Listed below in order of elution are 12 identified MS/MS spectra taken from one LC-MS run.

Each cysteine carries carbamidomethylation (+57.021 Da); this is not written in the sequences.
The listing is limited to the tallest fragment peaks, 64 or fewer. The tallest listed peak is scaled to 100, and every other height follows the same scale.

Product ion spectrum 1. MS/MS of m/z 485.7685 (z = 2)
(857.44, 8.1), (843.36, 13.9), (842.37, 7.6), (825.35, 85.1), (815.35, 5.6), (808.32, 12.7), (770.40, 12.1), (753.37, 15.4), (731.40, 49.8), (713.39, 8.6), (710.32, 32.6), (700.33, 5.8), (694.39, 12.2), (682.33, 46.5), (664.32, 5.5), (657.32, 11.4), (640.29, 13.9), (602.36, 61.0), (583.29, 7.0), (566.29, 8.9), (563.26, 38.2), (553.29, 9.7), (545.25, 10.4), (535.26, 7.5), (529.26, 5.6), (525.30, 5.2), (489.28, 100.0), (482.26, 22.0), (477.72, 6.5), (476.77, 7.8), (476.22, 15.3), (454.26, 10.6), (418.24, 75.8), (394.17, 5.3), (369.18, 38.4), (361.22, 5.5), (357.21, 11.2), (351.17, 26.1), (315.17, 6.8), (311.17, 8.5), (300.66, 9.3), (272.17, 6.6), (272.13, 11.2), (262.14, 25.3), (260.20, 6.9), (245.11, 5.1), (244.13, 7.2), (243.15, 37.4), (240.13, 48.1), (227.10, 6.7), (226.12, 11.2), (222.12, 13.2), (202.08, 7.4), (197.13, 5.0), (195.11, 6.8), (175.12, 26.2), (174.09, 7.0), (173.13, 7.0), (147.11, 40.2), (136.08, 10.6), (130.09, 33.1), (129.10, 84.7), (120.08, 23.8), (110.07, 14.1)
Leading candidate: (pyro)-QKELAGSVR 99%
Peak annotations:
* 489.28 = y5
* 418.24 = y4
* 602.36 = y6
* 731.40 = y7
* 240.13 = b2
* 369.18 = b3
* 175.12 = y1
* 351.17 = b3-H2O
* 482.26 = b4
* 222.12 = b2-H2O
* 226.12 = internal GSV-H2O
* 454.26 = a4
* 553.29 = b5
* 713.39 = y7-H2O
* 476.77 = precursor-H2O++
* 244.13 = internal GSV
* 315.17 = internal AGSV
* 361.22 = y3
* 525.30 = a5

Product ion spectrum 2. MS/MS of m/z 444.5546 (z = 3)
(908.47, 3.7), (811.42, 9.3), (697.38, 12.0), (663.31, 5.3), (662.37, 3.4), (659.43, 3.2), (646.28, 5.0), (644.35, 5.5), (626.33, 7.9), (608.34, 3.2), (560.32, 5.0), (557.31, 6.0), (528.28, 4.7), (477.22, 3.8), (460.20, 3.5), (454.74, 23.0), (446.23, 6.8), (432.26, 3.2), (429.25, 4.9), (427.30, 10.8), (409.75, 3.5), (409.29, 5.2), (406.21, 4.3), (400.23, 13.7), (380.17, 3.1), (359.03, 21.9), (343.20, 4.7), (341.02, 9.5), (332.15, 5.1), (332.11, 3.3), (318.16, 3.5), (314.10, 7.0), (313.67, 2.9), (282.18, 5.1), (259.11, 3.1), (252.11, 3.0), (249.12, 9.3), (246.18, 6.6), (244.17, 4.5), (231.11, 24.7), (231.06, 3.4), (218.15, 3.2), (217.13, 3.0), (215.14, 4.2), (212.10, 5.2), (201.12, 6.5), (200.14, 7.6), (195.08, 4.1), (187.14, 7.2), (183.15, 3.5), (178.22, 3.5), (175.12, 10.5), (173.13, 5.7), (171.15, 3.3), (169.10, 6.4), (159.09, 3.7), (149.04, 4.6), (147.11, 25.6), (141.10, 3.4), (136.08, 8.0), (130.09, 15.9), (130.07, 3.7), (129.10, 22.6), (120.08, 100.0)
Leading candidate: EFFPNHQWVK 99%
Peak annotations:
* 120.08 = F immonium
* 147.11 = y1
* 454.74 = y7++
* 129.10 = y1-H2O
* 130.09 = y1-NH3
* 697.38 = y5
* 249.12 = a2
* 811.42 = y6
* 446.23 = y7-NH3++
* 246.18 = y2
* 663.31 = internal PNHQW
* 212.10 = internal PN
* 560.32 = y4
* 528.28 = y8++
* 406.21 = y6++
* 477.22 = internal PNHQ
* 159.09 = W immonium
* 908.47 = y7
* 432.26 = y3
* 380.17 = internal NHQ
* 259.11 = b2-H2O
* 252.11 = internal NH

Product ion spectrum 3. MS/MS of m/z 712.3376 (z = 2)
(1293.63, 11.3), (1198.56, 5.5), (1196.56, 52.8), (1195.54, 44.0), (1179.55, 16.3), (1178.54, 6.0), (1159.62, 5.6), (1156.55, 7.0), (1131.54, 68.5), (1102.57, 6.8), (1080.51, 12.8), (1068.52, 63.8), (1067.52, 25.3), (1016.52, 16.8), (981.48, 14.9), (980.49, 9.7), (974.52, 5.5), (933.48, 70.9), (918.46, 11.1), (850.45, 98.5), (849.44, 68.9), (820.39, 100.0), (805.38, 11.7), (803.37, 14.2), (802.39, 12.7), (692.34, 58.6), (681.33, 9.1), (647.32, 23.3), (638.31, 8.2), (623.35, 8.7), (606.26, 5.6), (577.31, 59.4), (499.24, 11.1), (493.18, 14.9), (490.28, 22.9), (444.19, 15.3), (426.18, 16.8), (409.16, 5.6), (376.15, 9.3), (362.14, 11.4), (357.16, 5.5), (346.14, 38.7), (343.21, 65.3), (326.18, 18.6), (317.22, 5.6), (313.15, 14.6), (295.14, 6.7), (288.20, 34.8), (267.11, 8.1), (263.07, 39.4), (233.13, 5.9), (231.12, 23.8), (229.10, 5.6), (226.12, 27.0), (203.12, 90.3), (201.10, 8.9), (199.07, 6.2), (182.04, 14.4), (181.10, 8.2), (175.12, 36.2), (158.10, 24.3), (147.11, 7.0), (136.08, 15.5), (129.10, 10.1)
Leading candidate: MPQSMPEYALTR 90%
Peak annotations:
* 849.44 = y7
* 175.12 = y1
* 1067.52 = y9
* 426.18 = b4-H2O
* 136.08 = Y immonium
* 444.19 = b4
* 980.49 = y8
* 201.10 = a2
* 623.35 = y5
* 638.31 = y11-NH3++
* 1178.54 = y10-NH3
* 229.10 = b2
* 357.16 = b3
Probably mixed in: MVDM(ox)LQDSFPAR (2+), giving b2 231.12, y3 343.21, b3 346.14, y4 490.28, b4 493.18, y5 577.31, y6 692.34, y7 820.39, y8 933.48, y9 1080.51, y10 1195.54

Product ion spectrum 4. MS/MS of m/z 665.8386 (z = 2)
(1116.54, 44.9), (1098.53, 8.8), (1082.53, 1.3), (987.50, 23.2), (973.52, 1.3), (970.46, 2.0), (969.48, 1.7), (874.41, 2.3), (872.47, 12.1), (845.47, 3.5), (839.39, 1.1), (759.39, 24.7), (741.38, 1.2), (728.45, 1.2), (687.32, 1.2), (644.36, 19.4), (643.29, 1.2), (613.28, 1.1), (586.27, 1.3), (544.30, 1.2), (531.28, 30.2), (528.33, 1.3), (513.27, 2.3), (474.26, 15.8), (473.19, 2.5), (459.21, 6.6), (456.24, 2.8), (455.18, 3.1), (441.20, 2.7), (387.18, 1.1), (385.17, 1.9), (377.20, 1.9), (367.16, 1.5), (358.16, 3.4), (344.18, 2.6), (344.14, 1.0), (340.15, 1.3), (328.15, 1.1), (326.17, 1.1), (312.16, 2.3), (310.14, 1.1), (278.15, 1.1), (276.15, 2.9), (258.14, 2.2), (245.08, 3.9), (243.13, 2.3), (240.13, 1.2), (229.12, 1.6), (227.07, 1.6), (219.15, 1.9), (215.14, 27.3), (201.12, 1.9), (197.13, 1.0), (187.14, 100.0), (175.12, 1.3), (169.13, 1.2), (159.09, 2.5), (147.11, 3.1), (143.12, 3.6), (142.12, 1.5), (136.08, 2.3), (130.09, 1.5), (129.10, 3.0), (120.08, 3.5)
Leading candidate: TLEDIDLGPTEK 99%
Peak annotations:
* 187.14 = a2
* 1116.54 = y10
* 531.28 = y5
* 215.14 = b2
* 759.39 = y7
* 987.50 = y9
* 644.36 = y6
* 474.26 = y4
* 872.47 = y8
* 1098.53 = y10-H2O
* 459.21 = b4
* 245.08 = internal ED
* 358.16 = internal LED
* 147.11 = y1
* 129.10 = y1-H2O
* 276.15 = y2
* 456.24 = y4-H2O
* 441.20 = b4-H2O
* 344.18 = b3
* 473.19 = internal EDID
* 513.27 = y5-H2O
* 243.13 = internal LE
* 258.14 = y2-H2O
* 385.17 = internal GPTE
* 377.20 = y3
* 201.12 = internal DI-CO
* 969.48 = y9-H2O
* 229.12 = internal DI
* 227.07 = internal ED-H2O
* 130.09 = y1-NH3
* 340.15 = internal LED-H2O
* 741.38 = y7-H2O
* 687.32 = b6
* 310.14 = internal PTE-H2O
* 328.15 = internal PTE
* 326.17 = b3-H2O
* 197.13 = b2-H2O

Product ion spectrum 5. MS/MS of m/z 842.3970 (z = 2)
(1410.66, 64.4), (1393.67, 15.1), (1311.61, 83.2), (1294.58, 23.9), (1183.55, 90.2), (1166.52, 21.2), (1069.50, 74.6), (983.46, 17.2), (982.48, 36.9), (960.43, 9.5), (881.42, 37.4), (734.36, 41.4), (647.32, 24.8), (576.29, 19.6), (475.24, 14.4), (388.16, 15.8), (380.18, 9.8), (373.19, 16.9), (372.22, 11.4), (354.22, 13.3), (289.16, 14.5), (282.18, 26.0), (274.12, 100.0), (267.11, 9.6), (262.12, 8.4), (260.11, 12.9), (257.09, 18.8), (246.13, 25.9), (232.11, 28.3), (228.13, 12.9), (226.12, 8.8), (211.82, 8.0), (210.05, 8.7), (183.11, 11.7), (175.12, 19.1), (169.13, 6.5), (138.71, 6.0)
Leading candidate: ICVQNSTFSATWNR 99%
Peak annotations:
* 274.12 = b2
* 1183.55 = y10
* 1311.61 = y11
* 1069.50 = y9
* 1410.66 = y12
* 734.36 = y6
* 881.42 = y7
* 982.48 = y8
* 232.11 = internal CV-CO
* 246.13 = a2
* 647.32 = y5
* 1294.58 = y11-NH3
* 1166.52 = y10-NH3
* 576.29 = y4
* 175.12 = y1
* 373.19 = b3
* 388.16 = internal CVQ
* 289.16 = y2
* 475.24 = y3
* 260.11 = internal CV
* 228.13 = internal VQ

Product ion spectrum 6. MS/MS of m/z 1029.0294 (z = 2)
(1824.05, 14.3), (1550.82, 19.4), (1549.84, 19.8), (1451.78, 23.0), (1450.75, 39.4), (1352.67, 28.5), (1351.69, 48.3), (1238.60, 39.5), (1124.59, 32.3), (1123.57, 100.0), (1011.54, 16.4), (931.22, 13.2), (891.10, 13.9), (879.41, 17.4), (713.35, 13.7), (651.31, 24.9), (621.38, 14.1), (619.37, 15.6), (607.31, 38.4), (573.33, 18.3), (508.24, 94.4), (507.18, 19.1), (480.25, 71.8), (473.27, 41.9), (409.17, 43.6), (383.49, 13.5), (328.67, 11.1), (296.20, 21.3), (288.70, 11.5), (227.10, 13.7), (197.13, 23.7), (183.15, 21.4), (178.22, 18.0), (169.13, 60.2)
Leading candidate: (pyro)-QAEPVVVLDPVSTHEPQTK 90%
Peak annotations:
* 1123.57 = y10
* 508.24 = b5
* 480.25 = a5
* 169.13 = internal PV-CO
* 1351.69 = y12
* 409.17 = b4
* 473.27 = y4
* 1238.60 = y11
* 1450.75 = y13
* 607.31 = b6
* 651.31 = internal PVSTHE
* 197.13 = internal PV
* 296.20 = internal PVV
* 1549.84 = y14
* 227.10 = internal EP

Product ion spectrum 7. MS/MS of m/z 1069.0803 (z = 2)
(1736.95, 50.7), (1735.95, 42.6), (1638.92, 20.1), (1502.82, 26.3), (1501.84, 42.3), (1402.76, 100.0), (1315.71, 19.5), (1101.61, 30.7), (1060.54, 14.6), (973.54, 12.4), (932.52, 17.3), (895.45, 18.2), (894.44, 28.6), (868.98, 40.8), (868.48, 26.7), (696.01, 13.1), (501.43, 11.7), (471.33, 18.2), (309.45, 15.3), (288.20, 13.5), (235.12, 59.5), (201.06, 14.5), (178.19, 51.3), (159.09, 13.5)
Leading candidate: WSKPHVSTLSLHSLFELR 90%
Peak annotations:
* 1402.76 = y12
* 235.12 = internal PH
* 1736.95 = y15 M+1
* 1735.95 = y15
* 1501.84 = y13
* 1101.61 = y9
* 868.48 = y15++
* 1638.92 = y14
* 932.52 = y16++
* 159.09 = W immonium
* 288.20 = y2

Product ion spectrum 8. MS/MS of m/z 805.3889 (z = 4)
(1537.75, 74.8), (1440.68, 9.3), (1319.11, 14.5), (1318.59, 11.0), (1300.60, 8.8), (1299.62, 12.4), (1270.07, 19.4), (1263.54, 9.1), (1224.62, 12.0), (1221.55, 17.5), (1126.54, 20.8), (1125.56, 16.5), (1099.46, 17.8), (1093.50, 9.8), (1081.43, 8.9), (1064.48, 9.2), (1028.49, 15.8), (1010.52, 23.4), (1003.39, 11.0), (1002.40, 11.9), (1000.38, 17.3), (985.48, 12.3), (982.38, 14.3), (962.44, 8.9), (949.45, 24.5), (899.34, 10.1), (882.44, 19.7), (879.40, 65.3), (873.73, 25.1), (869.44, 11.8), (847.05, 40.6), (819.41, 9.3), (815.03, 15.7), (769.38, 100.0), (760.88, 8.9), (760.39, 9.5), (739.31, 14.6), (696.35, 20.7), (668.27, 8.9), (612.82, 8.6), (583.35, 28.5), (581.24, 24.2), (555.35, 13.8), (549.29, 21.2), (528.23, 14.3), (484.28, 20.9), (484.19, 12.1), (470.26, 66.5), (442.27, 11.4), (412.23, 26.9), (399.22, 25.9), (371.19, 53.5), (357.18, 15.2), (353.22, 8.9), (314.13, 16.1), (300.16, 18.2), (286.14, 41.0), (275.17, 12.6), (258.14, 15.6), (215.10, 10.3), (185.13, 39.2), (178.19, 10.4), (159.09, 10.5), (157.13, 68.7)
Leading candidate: AIVDALPPPCESACTVPTDVDKWFHHQK 99%
Peak annotations:
* 769.38 = y12++
* 1537.75 = y12
* 157.13 = a2
* 470.26 = b5
* 879.40 = y22+++
* 286.14 = internal VDA
* 847.05 = y21+++
* 185.13 = b2
* 583.35 = b6
* 412.23 = y3
* 399.22 = b4
* 949.45 = y15++
* 581.24 = internal PPPCE
* 1010.52 = y7
* 549.29 = y4
* 696.35 = y5
* 882.44 = y6
* 1270.07 = y21++
* 300.16 = internal DAL
* 1221.55 = y20++
* 1125.56 = y8
* 314.13 = internal PTD
* 1028.49 = y17++
* 258.14 = y2-NH3
* 528.23 = internal PTDVD
* 555.35 = a6
* 275.17 = y2
* 484.19 = internal PPCE
* 1224.62 = y9
* 869.44 = y14++
* 159.09 = W immonium
* 215.10 = internal VD
* 668.27 = internal PPPCES
* 760.88 = y12-NH3++
* 612.82 = y9++

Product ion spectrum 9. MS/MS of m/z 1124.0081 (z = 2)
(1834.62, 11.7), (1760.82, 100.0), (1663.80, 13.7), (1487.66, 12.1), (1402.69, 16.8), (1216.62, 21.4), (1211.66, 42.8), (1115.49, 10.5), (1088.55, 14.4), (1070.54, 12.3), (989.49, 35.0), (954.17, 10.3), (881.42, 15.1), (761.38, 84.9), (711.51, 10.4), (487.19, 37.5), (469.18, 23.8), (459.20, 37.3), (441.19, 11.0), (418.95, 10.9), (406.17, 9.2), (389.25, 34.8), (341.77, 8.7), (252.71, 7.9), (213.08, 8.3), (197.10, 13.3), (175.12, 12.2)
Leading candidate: DFSHPCTWQVLDGAEDTLR 99%
Peak annotations:
* 1760.82 = y15
* 761.38 = y7
* 487.19 = b4
* 459.20 = a4
* 989.49 = y9
* 389.25 = y3
* 469.18 = b4-H2O
* 1216.62 = y11
* 1402.69 = y12
* 1088.55 = y10
* 1070.54 = y10-H2O
* 175.12 = y1
* 1115.49 = precursor-NH3++

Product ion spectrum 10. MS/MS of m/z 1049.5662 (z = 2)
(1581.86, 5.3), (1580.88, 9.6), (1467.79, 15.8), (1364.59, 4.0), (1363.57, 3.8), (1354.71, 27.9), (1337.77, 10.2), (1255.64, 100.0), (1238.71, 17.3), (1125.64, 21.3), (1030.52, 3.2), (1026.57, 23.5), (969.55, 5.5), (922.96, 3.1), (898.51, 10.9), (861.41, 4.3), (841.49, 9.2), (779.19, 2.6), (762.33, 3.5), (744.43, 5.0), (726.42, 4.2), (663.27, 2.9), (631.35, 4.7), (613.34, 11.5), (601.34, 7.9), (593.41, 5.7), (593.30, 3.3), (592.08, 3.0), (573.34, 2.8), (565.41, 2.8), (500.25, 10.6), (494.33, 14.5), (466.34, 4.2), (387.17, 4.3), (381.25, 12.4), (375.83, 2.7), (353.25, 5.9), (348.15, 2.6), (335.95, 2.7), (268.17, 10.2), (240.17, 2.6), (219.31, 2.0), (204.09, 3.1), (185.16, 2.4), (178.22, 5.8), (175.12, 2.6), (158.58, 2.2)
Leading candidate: SYPGLLIVPQSVQDNALQR 90%
Peak annotations:
* 1255.64 = y11
* 1354.71 = y12
* 1467.79 = y13
* 494.33 = internal PGLLI
* 381.25 = internal PGLL
* 613.34 = b6-H2O
* 500.25 = b5-H2O
* 268.17 = internal PGL
* 1580.88 = y14
* 601.34 = y5
* 593.41 = internal PGLLIV
* 744.43 = b7
* 631.35 = b6
* 387.17 = b4-H2O
* 726.42 = b7-H2O
* 1030.52 = y9
* 175.12 = y1
* 348.15 = b3

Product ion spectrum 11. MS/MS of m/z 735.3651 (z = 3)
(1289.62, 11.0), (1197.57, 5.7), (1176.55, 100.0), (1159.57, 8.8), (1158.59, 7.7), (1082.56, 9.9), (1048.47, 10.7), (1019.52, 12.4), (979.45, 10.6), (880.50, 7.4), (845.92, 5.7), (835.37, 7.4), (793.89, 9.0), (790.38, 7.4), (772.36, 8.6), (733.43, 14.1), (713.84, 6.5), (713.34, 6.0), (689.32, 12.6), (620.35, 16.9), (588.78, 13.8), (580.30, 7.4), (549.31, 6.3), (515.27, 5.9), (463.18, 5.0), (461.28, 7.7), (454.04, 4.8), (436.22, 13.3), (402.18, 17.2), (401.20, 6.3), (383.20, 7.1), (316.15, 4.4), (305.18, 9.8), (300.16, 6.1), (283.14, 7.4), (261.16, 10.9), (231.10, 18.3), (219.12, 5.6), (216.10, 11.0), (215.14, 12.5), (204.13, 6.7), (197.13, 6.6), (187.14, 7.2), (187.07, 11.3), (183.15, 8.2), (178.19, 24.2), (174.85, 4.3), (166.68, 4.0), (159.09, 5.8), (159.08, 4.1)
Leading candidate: GEITLSQWIPLMEENCRK 90%
Peak annotations:
* 1176.55 = y9
* 402.18 = internal SQW
* 588.78 = y9++
* 187.07 = b2
* 835.37 = y6
* 401.20 = b4
* 300.16 = b3
* 159.09 = W immonium
* 159.08 = a2

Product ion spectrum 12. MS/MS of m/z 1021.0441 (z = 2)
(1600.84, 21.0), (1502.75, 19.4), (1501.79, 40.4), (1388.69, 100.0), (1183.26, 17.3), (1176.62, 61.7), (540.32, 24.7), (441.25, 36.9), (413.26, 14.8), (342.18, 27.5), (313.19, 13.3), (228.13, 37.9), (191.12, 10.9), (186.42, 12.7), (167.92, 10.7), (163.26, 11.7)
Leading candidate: NLNVVIPDPDILTFDLDK 90%
Peak annotations:
* 1388.69 = y12
* 1176.62 = y10
* 1501.79 = y13
* 228.13 = b2
* 441.25 = b4
* 342.18 = b3
* 540.32 = b5
* 1600.84 = y14
* 313.19 = internal NVV

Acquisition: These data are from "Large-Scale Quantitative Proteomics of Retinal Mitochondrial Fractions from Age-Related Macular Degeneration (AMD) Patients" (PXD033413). Species: Homo sapiens. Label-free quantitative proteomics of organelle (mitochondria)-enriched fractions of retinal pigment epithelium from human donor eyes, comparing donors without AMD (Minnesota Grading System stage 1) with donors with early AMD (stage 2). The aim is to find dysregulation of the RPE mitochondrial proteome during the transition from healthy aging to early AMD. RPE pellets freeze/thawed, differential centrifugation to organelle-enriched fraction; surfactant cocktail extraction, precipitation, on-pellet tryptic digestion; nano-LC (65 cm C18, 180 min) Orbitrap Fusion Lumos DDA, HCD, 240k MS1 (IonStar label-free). Experimental condition: material: retinal pigment epithelium, organelle-enriched fraction; clinical group: no AMD (Minnesota Grading System stage 1). Proteolysis was carried out with trypsin. Measured on Orbitrap Fusion Lumos.